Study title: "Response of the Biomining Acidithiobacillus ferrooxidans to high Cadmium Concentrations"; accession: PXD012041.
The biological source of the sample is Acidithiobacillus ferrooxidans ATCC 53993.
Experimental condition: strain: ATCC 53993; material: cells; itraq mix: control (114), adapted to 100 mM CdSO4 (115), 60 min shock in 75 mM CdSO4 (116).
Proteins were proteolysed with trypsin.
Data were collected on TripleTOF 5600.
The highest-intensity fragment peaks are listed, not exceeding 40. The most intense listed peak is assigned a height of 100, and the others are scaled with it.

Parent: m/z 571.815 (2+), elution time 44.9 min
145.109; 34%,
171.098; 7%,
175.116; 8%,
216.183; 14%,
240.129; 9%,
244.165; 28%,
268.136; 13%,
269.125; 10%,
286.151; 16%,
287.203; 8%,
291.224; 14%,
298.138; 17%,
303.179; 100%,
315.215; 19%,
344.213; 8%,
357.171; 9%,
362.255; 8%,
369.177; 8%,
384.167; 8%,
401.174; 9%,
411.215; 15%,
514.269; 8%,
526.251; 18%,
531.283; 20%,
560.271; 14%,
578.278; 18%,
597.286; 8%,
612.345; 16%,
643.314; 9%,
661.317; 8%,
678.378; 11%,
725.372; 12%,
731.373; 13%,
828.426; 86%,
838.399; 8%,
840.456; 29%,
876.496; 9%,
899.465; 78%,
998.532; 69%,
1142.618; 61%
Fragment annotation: 175.12 y1 +R | 303.18 y2 +Q | 531.28 y4 +LD | 731.37 y6 +AE | 828.43 y7 +P | 899.47 y8 +A | 315.22 b2 +(+144.10)-VA | 612.35 b5 +PAE | 840.46 b7 +LD | 286.15 y2-NH3 | 401.17 y3-NH3 | 514.27 y4-NH3 | 643.31 y5-NH3 | 216.18 a1 | 298.14 internal-PAE | 369.18 internal-APAE | 526.25 internal-PAELD | 145.11 whole tag
Best hit: (+144.10)-VAPAELDQR [0.99]
Modified residues: an iTRAQ 4-plex tag on the N-terminus
Calculated mass: 1141.6213 Da
Share of listed intensity explained: 59%
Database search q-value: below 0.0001
Organism: Acidithiobacillus ferrooxidans
Neutral mass: 1141.615 Da
Order taken from the database: A4-E5, L6-D7